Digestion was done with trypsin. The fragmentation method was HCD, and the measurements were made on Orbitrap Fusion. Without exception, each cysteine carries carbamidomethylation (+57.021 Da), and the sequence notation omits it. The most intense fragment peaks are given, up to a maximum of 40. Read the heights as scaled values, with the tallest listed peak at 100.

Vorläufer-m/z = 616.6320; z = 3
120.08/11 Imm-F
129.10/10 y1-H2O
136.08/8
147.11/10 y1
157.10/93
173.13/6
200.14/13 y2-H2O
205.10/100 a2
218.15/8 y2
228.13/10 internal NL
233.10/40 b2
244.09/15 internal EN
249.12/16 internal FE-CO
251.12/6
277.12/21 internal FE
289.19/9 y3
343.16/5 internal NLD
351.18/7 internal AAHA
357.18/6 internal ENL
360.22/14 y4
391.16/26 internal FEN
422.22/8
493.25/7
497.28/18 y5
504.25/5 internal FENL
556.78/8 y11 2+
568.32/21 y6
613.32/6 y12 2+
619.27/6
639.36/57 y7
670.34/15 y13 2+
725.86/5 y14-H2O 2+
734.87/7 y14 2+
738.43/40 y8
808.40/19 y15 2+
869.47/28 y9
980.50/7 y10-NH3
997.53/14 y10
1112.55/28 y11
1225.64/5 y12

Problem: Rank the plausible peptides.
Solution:
1. TMFENLDQMVAAHAAAK (0.99)

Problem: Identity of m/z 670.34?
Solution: The ion y13 2+ gives the peak at m/z 670.34; it corresponds to the last 13 residues (NLDQMVAAHAAAK), charge 2+.

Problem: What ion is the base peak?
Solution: m/z 205.10 is identified as a2, representing the first 2 residues (TM), charge 1+, minus CO.